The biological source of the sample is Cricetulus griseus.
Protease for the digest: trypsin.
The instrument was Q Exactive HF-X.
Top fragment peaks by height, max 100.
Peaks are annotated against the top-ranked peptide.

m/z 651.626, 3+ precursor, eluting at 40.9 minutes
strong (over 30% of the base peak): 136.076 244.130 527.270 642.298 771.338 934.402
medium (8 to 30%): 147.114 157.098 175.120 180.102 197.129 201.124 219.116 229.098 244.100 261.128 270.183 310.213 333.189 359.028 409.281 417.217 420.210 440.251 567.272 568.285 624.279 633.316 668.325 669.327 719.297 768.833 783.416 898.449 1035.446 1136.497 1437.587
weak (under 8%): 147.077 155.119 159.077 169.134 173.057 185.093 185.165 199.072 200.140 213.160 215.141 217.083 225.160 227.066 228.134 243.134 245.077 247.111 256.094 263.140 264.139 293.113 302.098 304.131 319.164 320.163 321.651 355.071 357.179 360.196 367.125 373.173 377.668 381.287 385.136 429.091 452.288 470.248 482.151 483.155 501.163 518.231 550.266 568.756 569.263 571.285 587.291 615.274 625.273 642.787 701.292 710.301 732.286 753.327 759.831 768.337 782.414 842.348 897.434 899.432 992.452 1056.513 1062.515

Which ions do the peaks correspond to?
175.12 y1 +R, 333.19 y3 +GT, 470.25 y4 +H, 527.27 y5 +G, 264.14 y5^2, 642.30 y6 +D, 321.65 y6^2, 771.34 y7 +E, 934.40 y8 +Y, 1035.45 y9 +T, 518.23 y9^2, 1136.50 y10 +T, 568.76 y10^2, 1437.59 y13 +GN[Deamidated]E, 719.30 y13^2, 768.83 y14^2 +V, 842.35 y15^2 +M[Oxidation], 157.10 b2 +GV, 270.18 b3 +L, 417.22 b4 +M[Oxidation], 624.28 y6-18, 625.27 y6-17, 753.33 y7-18, 710.30 y13-18^2, 759.83 y14-18^2, 452.29 b5-64, 159.08 int GT, 173.06 int GN[Deamidated], 185.17 int VL-28, 213.16 int VL, 217.08 int N[Deamidated]E-28, 219.12 int M[Oxidation]V-28, 227.07 int N[Deamidated]E-18, 245.08 int N[Deamidated]E, 247.11 int M[Oxidation]V, 261.13 int LM[Oxidation], 293.11 int YE, 302.10 int GN[Deamidated]E, 304.13 int M[Oxidation]VG, 360.20 int VLM[Oxidation], 136.08 immonium Y, 569.26 y10^2+i

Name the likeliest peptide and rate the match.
{"GVLM[Oxidation]VGN[Deamidated]ETTYEDGHGTR": "95%"}